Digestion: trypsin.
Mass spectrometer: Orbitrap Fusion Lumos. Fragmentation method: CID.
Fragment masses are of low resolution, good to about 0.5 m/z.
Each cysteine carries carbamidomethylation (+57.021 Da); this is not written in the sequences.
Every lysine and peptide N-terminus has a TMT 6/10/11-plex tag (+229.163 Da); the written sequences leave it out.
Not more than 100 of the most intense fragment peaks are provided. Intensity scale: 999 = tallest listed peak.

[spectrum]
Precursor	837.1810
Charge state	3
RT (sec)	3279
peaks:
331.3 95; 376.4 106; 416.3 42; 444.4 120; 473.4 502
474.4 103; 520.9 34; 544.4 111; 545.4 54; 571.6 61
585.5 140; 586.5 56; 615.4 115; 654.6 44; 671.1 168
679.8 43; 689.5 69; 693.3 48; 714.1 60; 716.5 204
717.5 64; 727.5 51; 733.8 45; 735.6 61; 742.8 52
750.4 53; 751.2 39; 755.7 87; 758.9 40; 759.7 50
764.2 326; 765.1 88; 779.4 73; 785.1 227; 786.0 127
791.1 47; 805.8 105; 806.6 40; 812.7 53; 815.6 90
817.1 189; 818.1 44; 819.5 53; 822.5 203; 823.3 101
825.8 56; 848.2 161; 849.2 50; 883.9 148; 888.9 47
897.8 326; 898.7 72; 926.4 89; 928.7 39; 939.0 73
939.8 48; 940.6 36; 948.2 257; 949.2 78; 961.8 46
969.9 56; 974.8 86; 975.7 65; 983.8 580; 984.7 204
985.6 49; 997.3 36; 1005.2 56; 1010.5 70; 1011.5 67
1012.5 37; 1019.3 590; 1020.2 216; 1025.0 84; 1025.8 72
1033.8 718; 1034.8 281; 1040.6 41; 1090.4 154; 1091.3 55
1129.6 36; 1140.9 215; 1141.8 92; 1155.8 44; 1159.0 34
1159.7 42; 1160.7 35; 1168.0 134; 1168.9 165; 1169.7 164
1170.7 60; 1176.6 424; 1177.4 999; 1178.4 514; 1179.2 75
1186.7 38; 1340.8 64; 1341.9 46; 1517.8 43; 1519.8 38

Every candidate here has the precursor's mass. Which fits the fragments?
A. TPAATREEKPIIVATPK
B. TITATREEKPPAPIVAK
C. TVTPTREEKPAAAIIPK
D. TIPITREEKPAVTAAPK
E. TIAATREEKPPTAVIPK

D, peptide TIPITREEKPAVTAAPK. Tally of matched b and y ions: 7 for A, 10 for B, 9 for C, 27 for D and 8 for E.

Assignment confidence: very strong
Peak assignments:
- 331.3: b1
- 376.4: y1
- 416.3: a2
- 444.4: b2
- 473.4: y2
- 474.4: y2 iso1
- 544.4: y3
- 585.5: b8^2
- 615.4: y4
- 654.6: b4
- 671.1: y9^2
- 716.5: y5
- 717.5: y5 iso1
- 735.6: y10^2
- 755.7: b5 or b9-NH3^2
- 764.2: b9^2
- 812.7: b10^2
- 815.6: y6
- 848.2: b11^2
- 897.8: b12^2
- 928.7: y13^2
- 948.2: b13^2
- 974.8: b14-H2O^2
- 983.8: b14^2 or y8
- 1019.3: b15^2
- 1033.8: y15^2
- 1040.6: b7
- 1090.4: y16^2
- 1340.8: y9
- 1341.9: y9 iso1